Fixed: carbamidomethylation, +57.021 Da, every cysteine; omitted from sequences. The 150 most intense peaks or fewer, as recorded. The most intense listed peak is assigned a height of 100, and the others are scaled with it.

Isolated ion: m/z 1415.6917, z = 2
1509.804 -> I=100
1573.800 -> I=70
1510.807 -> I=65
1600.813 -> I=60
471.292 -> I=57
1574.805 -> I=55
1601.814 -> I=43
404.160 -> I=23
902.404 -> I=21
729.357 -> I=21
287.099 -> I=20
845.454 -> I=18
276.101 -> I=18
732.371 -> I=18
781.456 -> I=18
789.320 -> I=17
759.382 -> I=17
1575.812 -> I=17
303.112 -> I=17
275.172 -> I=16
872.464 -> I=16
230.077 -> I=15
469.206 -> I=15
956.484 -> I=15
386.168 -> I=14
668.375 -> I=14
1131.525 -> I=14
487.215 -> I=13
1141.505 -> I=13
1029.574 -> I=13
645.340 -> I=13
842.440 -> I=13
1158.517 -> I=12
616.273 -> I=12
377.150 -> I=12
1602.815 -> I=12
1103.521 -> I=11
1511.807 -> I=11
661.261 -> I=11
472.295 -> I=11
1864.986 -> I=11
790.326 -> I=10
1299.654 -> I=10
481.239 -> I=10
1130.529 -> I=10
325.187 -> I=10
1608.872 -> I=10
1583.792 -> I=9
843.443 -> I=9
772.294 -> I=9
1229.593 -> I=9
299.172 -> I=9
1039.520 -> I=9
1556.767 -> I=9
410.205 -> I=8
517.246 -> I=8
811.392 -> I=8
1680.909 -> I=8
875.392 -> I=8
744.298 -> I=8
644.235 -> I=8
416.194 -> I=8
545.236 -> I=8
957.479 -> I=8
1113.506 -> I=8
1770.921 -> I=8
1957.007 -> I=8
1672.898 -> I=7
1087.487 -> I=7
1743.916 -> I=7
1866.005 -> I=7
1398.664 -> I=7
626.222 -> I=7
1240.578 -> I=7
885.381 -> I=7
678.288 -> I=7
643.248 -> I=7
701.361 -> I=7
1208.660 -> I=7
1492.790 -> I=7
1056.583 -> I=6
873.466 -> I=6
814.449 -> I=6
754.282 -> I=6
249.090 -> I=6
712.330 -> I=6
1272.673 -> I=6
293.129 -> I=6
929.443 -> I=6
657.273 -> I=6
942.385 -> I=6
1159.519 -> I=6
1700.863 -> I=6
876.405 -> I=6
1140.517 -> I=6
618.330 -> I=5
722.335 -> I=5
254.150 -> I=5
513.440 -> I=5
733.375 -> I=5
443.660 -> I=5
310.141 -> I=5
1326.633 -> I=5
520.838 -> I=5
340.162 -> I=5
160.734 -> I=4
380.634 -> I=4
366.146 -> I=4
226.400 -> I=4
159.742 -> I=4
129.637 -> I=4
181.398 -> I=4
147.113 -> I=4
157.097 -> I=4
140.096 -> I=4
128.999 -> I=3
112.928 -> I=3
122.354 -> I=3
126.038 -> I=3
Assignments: none made
Matches: unknown
Neutral mass: 2829.369 Da

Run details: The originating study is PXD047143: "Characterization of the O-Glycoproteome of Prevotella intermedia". Taxonomy: Prevotella intermedia ATCC 25611 = DSM 20706. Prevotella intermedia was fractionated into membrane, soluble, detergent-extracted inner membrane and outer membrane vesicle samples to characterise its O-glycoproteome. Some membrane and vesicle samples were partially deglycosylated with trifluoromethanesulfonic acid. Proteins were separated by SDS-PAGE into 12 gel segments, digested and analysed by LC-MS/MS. Recorded for this sample: strain: ATCC 25611. Proteins were proteolysed with trypsin. The data come from Orbitrap Fusion Lumos.